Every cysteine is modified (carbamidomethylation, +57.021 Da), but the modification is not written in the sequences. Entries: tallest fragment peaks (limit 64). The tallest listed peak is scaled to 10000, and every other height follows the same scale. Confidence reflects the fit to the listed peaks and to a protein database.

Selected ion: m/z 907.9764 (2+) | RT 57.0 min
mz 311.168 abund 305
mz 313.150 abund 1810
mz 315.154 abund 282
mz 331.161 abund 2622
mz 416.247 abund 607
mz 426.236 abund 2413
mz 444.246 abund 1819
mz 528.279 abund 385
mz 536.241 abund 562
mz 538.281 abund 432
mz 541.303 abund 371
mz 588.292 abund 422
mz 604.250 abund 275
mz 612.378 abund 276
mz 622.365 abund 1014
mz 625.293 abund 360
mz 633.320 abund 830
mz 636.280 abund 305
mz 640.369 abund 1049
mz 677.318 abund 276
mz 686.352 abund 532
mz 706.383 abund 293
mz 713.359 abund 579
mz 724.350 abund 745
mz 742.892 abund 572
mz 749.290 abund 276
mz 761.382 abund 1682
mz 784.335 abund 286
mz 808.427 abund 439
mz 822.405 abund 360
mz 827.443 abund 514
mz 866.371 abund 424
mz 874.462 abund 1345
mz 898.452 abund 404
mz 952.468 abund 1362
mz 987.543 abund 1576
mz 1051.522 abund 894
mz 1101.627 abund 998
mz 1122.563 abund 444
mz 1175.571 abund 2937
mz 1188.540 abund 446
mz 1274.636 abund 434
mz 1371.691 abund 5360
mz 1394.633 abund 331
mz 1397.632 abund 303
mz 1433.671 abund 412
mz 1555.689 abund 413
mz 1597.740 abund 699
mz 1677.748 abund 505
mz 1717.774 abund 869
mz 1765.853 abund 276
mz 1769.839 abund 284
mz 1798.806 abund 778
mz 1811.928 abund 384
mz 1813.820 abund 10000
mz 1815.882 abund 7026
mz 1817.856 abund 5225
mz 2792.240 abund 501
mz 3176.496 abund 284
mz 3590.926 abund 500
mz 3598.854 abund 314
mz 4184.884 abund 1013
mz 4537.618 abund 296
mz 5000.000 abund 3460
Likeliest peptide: TQTLPVPAMNVNDSVTK
P(correct): 90%
Mods: none
Chemical formula: C77H131N21O27S
Theoretical neutral mass: 1813.9244 Da
Share of listed intensity explained: 30%
Bond coverage: 4 of 16
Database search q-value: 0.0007
Neutral mass: 1813.938 Da
Stretches of unproven order: T1-T3, P7-K17
Assignments: 1175.571 = y11; 588.292 = y11^2; 1274.636 = y12; 1371.691 = y13; 686.352 = y13^2; 742.892 = y14^2; 331.161 = b3; 444.246 = b4; 541.303 = b5; 640.369 = b6; 416.247 = y4-18; 313.150 = b3-18; 426.236 = b4-18; 622.365 = b6-18
Looks chimeric with: LQSAQNALLLQEDTIR (2+, m/z 907.00): 528.279 = b5; 633.320 = y5; 713.359 = b7; 761.382 = y6; 874.462 = y7; 987.543 = y8

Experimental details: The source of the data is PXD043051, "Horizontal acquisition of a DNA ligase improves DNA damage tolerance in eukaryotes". The sample under study is from Adineta vaga. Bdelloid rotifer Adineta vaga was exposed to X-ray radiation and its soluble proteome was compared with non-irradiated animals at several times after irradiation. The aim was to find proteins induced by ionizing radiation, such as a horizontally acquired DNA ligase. Recorded for this sample: material: whole animal soluble protein extract. The peptides come from proteins digested with trypsin. The instrument used was timsTOF Pro.